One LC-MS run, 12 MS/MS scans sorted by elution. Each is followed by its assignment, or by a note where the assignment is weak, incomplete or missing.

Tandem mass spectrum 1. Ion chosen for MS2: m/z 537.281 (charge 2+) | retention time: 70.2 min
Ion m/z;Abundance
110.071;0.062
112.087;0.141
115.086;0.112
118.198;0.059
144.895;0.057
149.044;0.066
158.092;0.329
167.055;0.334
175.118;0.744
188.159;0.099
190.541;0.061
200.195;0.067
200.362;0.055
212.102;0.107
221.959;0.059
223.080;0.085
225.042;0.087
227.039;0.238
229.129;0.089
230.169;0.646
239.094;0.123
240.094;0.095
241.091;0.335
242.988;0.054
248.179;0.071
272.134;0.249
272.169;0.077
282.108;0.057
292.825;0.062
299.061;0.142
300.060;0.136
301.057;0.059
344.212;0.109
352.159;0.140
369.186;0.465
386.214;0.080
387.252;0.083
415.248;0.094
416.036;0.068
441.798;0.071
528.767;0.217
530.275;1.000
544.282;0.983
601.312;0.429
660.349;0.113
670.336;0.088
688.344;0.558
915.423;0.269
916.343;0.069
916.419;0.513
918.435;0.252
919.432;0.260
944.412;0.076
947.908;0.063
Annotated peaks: 175.118 = y1 +R, 386.214 = y3 +PN, 544.282 = y5 +AS, 344.212 = b1 +[TMT6plex]-N, 415.248 = b2 +A, 530.275 = b3 +D, 601.312 = b4 +A, 688.344 = b5 +S, 158.092 = y1-NH3, 272.134 = y2-NH3, 369.186 = y3-NH3, 670.336 = b5-H2O, 387.252 = a2, 660.349 = a5, 528.767 = p-NH3²⁺, 212.102 = internal PN, 112.087 = imm. R-NH3, 230.169 = cleaved tag
Matches:
- [TMT6plex]-NADASPNR - likely, 80%

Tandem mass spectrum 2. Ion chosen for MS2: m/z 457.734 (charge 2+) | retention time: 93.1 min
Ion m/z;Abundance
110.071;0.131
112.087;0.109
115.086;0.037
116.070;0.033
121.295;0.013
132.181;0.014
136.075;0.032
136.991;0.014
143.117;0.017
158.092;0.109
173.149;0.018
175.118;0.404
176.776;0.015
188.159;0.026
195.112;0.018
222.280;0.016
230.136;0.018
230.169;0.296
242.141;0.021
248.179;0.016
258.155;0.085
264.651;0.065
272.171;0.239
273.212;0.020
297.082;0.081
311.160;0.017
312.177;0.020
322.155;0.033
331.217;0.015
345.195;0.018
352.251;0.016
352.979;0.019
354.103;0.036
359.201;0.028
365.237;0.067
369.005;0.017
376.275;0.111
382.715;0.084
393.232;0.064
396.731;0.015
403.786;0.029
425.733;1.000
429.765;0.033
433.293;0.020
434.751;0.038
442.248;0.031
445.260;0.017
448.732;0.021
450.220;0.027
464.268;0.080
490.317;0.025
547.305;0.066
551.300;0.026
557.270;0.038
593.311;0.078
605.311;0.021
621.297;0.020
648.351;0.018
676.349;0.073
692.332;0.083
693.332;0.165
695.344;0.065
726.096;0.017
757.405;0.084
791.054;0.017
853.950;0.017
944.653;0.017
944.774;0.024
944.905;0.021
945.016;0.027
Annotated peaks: none
Matches: unidentified

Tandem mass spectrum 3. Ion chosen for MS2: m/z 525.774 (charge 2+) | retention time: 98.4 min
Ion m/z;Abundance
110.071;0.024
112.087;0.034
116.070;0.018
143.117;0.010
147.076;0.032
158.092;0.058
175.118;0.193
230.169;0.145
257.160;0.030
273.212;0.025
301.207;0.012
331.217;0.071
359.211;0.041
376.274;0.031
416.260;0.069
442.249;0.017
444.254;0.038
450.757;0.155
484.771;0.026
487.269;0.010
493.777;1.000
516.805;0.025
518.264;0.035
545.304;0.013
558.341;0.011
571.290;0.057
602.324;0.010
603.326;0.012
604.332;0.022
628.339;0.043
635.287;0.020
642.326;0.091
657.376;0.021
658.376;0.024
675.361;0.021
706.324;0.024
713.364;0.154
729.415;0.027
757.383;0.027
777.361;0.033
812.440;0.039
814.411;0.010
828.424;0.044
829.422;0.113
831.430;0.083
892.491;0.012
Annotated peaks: 175.118 = y1 +R, 416.260 = y4 +AAV, 545.304 = y5 +E, 359.211 = b1 +[TMT6plex]-E, 635.287 = b3 +M[Oxidation]E, 706.324 = b4 +A, 777.361 = b5 +A, 158.092 = y1-NH3, 257.160 = y2-NH3, 628.339 = y6-CH4SO, 442.249 = b2-CH4SO, 571.290 = b3-CH4SO, 642.326 = b4-CH4SO, 713.364 = b5-CH4SO, 331.217 = a1, 493.777 = p-CH4SO²⁺, 112.087 = imm. R-NH3, 230.169 = cleaved tag
Matches:
- [TMT6plex]-EM[Oxidation]EAAVR - very likely, 90%
Mods: a TMT 6/10/11-plex tag on the N-terminus and oxidation on M2
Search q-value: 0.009
Residues whose order the peaks leave open: none

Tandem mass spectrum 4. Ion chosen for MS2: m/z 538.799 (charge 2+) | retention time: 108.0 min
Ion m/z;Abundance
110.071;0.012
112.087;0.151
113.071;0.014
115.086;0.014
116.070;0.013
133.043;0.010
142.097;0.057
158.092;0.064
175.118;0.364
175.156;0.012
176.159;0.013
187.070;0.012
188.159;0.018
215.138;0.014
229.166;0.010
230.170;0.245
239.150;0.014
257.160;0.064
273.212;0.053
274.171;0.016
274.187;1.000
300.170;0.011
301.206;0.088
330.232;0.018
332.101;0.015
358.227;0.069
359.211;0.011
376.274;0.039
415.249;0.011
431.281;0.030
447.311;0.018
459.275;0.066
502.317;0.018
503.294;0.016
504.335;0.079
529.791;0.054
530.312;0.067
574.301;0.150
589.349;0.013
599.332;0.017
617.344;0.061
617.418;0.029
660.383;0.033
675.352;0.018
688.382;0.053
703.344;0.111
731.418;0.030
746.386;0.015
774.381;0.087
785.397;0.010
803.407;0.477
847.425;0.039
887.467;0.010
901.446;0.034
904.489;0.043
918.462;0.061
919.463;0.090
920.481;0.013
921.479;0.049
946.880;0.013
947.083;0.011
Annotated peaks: 175.118 = y1 +R, 274.187 = y2 +V, 301.206 = b1 +[TMT6plex]-A, 358.227 = b2 +G, 459.275 = b3 +T, 530.312 = b4 +A, 617.344 = b5 +S, 688.382 = b6 +A, 803.407 = b7 +D, 158.092 = y1-NH3, 257.160 = y2-NH3, 599.332 = b5-H2O, 785.397 = b7-H2O, 273.212 = a1, 330.232 = a2, 431.281 = a3, 502.317 = a4, 589.349 = a5, 660.383 = a6, 529.791 = p-H2O²⁺, 187.070 = internal AD, 112.087 = imm. R-NH3, 230.170 = cleaved tag
Matches:
- [TMT6plex]-AGTASADVR - very likely, 95%
Mods: a TMT 6/10/11-plex tag on the N-terminus
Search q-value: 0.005
Residues whose order the peaks leave open: none

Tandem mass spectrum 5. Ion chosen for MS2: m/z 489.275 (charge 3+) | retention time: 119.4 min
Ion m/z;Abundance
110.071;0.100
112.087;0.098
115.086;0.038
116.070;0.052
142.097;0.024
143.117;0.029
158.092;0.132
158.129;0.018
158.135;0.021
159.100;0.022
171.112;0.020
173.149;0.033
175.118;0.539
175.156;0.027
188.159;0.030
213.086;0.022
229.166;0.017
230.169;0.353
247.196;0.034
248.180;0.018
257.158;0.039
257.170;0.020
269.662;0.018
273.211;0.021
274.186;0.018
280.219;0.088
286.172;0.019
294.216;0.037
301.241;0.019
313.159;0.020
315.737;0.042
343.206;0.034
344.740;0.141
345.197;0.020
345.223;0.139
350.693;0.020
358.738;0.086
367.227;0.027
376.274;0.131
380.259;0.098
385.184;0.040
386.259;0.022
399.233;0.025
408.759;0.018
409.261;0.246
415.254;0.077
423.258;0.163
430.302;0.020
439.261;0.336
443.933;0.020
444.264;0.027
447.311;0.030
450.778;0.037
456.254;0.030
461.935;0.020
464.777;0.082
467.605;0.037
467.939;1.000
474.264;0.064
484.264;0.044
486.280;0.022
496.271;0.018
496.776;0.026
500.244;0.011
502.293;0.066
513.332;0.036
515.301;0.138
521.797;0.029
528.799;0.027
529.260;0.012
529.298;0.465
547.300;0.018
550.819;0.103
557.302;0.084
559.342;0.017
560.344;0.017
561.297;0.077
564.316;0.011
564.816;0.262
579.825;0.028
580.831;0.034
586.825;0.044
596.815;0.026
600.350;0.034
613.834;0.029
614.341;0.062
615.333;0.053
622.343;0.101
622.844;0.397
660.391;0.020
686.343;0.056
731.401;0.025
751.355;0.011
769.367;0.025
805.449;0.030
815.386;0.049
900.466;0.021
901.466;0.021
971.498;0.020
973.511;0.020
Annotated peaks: 175.118 = y1 +R, 274.186 = y2 +V, 345.223 = y3 +A, 474.264 = y4 +E, 294.216 = b1²⁺ +[TMT6plex]-K[TMT6plex], 358.738 = b2²⁺ +E, 423.258 = b3²⁺ +E, 496.776 = b4²⁺ +M[Oxidation], 561.297 = b5²⁺ +E, 596.815 = b6²⁺ +A, 158.092 = y1-NH3, 257.158 = y2-NH3, 456.254 = y4-H2O, 557.302 = y5-CH4SO, 686.343 = y6-CH4SO, 815.386 = y7-CH4SO, 467.939 = p-CH4SO³⁺, 112.087 = imm. R-NH3, 230.169 = cleaved tag
Matches:
- [TMT6plex]-K[TMT6plex]EEM[Oxidation]EAVR - very likely, 95%
Mods: a TMT 6/10/11-plex tag on the N-terminus, a TMT 6/10/11-plex tag on K1 and oxidation on M4
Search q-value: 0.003
Residues whose order the peaks leave open: none

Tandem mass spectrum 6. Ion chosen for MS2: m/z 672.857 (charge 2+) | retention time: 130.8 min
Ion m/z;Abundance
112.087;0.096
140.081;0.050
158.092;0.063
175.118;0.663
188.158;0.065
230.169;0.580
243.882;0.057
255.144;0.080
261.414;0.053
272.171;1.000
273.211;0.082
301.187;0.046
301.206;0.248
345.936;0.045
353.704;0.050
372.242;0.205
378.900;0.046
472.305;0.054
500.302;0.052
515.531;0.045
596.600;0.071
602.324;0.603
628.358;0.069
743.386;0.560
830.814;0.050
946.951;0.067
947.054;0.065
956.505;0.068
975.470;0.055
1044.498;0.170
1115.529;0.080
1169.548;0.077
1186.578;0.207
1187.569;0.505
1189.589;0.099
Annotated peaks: 175.118 = y1 +R, 602.324 = y6, 1044.498 = y10, 301.206 = b1 +[TMT6plex]-A, 372.242 = b2 +A, 500.302 = b3 +Q, 628.358 = b4 +Q, 743.386 = b5 +D, 956.505 = b8 +VGG, 158.092 = y1-NH3, 273.211 = a1, 472.305 = a3, 112.087 = imm. R-NH3, 230.169 = cleaved tag
Matches:
- [TMT6plex]-AAQQDVGGVDR - very likely, 90%
Mods: a TMT 6/10/11-plex tag on the N-terminus
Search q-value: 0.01
Residues whose order the peaks leave open: V6-G8, V9-D10

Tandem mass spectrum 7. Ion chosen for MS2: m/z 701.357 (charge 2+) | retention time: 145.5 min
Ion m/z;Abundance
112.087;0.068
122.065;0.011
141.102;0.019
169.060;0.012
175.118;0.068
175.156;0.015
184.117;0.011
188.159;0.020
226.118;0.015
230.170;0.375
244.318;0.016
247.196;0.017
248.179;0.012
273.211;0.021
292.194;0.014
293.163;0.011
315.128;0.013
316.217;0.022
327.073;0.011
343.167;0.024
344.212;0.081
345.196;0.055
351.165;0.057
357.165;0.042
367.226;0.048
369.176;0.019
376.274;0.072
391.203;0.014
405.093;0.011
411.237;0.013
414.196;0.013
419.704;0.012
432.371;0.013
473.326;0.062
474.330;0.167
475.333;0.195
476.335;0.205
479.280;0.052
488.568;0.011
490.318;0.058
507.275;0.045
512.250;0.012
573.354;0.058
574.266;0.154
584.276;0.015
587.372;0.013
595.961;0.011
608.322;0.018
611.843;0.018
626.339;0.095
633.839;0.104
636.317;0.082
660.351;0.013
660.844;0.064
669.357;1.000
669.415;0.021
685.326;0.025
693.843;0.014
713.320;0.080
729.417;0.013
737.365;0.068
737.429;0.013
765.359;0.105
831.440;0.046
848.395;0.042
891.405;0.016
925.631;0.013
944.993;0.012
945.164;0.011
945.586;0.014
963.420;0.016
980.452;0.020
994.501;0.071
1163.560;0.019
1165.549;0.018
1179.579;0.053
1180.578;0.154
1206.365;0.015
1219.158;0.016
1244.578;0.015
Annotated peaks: 376.274 = y1 +K[TMT6plex], 490.318 = y2 +N, 344.212 = b1 +[TMT6plex]-N, 507.275 = b2 +Y, 636.317 = b3 +E, 765.359 = b4 +E, 573.354 = y3-CH4SO, 831.440 = y5-CH4SO, 994.501 = y6-CH4SO, 848.395 = b5-CH4SO, 316.217 = a1, 479.280 = a2, 608.322 = a3, 737.365 = a4, 669.357 = p-CH4SO²⁺, 230.170 = cleaved tag
Matches:
- [TMT6plex]-NYEEM[Oxidation]NK[TMT6plex] - likely, 80%

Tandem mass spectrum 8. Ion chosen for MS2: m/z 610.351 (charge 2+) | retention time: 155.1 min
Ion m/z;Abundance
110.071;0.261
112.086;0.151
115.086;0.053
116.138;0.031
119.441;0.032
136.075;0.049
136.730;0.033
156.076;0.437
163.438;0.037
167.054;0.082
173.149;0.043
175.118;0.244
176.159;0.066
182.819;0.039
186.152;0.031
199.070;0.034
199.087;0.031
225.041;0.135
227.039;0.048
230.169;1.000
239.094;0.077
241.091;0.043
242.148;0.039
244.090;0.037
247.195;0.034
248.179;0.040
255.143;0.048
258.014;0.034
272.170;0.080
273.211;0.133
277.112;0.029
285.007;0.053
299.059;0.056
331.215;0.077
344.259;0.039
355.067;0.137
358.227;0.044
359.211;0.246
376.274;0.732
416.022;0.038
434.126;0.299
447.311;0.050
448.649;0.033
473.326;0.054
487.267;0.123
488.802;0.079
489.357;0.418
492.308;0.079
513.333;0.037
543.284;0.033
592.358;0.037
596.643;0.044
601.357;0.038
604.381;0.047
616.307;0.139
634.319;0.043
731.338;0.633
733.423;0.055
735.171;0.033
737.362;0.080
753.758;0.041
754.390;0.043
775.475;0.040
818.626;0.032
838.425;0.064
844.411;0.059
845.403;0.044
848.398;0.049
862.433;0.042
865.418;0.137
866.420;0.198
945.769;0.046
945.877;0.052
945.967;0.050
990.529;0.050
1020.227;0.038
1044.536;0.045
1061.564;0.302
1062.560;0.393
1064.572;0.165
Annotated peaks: 376.274 = y1 +K[TMT6plex], 489.357 = y2 +L, 604.381 = y3 +D, 733.423 = y4 +E, 487.267 = b3 +[TMT6plex]-GEA, 616.307 = b4 +E, 731.338 = b5 +D, 844.411 = b6 +L, 230.169 = cleaved tag
Matches:
- [TMT6plex]-GEAEDLK[TMT6plex] - long shot, 30%

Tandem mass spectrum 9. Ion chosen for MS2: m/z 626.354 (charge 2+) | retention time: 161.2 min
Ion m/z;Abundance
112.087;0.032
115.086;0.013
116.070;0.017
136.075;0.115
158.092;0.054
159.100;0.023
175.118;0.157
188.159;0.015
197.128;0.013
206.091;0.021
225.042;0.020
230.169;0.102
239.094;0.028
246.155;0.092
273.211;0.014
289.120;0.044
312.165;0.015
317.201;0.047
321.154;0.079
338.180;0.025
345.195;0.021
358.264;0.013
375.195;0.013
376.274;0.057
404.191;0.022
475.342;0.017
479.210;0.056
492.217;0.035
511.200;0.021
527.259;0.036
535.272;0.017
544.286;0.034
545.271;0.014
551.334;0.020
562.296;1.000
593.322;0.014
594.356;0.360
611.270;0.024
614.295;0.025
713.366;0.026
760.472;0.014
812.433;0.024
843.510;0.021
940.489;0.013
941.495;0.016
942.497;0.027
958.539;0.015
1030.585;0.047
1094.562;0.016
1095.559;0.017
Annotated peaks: 376.274 = y1 +K[TMT6plex], 475.342 = y2 +V, 760.472 = y5 +GEV, 345.195 = b1 +[TMT6plex]-D, 358.264 = y1-H2O, 843.510 = y6-CH4SO, 614.295 = b4-CH4SO, 713.366 = b5-CH4SO, 812.433 = b6-CH4SO, 317.201 = a1, 594.356 = p-CH4SO²⁺, 230.169 = cleaved tag
Matches:
- [TMT6plex]-DM[Oxidation]GEVVK[TMT6plex] - toss-up, 50%

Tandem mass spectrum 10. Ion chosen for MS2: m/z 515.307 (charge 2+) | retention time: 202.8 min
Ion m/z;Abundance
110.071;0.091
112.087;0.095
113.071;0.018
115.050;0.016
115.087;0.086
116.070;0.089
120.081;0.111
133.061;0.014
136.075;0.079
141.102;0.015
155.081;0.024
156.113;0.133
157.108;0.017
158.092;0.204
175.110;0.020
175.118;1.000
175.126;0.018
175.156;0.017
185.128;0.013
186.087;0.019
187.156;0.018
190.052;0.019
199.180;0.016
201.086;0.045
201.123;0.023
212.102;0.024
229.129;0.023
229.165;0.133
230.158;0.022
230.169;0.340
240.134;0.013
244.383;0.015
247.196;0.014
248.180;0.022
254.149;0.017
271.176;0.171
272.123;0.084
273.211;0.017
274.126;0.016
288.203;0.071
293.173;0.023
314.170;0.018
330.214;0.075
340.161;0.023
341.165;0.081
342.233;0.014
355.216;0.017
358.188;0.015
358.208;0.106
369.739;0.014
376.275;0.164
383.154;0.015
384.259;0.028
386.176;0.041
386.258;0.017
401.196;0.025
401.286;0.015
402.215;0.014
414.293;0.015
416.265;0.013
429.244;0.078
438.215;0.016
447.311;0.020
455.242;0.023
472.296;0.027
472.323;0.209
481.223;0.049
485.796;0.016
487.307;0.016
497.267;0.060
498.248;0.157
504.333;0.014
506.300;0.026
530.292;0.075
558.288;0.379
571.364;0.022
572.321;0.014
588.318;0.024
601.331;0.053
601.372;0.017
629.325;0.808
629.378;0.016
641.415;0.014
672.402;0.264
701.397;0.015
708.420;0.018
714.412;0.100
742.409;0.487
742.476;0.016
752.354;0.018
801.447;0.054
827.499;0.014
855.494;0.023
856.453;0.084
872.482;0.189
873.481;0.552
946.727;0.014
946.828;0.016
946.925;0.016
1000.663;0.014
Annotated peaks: none
Matches: none found

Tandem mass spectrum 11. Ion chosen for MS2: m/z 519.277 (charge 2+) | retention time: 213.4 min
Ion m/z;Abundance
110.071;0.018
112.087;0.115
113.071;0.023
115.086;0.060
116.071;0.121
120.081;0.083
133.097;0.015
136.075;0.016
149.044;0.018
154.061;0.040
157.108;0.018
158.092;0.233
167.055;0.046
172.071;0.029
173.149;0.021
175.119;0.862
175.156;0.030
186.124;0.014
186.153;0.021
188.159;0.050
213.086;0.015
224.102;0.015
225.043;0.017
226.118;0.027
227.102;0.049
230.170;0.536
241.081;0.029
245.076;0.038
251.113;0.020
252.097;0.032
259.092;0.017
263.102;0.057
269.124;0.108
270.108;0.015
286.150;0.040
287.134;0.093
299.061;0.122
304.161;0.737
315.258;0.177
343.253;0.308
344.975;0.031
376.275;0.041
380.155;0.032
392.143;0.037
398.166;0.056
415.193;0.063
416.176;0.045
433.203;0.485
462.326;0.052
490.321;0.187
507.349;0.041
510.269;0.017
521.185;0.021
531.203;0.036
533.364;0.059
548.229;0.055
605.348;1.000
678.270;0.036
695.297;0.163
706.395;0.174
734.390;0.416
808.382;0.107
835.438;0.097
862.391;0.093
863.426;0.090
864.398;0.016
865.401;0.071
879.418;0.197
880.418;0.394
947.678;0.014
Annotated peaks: none
Matches: not identified

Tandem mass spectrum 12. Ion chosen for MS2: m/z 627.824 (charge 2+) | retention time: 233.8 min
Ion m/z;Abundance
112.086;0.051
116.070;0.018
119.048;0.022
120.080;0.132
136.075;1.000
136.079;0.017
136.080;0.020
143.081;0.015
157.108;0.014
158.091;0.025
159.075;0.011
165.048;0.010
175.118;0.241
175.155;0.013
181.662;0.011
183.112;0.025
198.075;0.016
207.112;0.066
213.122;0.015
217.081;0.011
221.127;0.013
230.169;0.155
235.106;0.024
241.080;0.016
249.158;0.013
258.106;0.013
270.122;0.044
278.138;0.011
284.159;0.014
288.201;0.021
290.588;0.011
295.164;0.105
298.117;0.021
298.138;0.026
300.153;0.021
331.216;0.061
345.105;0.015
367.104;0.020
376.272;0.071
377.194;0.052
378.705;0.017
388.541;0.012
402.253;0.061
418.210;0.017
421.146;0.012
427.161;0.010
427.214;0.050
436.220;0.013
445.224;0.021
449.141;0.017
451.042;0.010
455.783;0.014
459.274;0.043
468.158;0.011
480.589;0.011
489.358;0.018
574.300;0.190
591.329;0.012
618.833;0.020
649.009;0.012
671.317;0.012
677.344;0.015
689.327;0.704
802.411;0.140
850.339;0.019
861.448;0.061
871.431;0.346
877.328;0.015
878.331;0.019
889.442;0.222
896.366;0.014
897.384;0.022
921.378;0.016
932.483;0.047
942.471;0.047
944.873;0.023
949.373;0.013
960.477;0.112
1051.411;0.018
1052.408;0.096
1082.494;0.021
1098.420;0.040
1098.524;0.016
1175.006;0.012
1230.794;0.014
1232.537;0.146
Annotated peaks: 295.164 = y2 +YL, 331.216 = b1 +[TMT6plex]-T, 402.253 = b2 +A, 459.274 = b3 +G, 574.300 = b4 +D, 689.327 = b5 +D, 802.411 = b6 +L, 889.442 = b7 +S, 960.477 = b8 +A, 671.317 = b5-H2O, 871.431 = b7-H2O, 942.471 = b8-H2O, 861.448 = a7, 932.483 = a8, 159.075 = internal SA, 207.112 = internal AY-CO, 235.106 = internal AY, 136.075 = imm. Y, 230.169 = cleaved tag
Matches:
- [TMT6plex]-TAGDDLSAYL - very likely, 95%
Mods: a TMT 6/10/11-plex tag on the N-terminus
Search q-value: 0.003
Residues whose order the peaks leave open: Y9-L10

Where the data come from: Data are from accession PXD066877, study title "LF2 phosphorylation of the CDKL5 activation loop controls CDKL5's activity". The sample analysed here came from Chlamydomonas reinhardtii. Flagella proteins separated by SDS-PAGE, in-gel trypsin digestion, TMT 6-plex labelling, high-pH reversed-phase fractionation (8 fractions) or Fe-NTA phosphopeptide enrichment; nanoLC C18 on Q Exactive Plus or Orbitrap Fusion. Recorded for this sample: method: TMT 6-plex, Q Exactive Plus. Digestion of the proteins employed trypsin. Fragmentation type: HCD.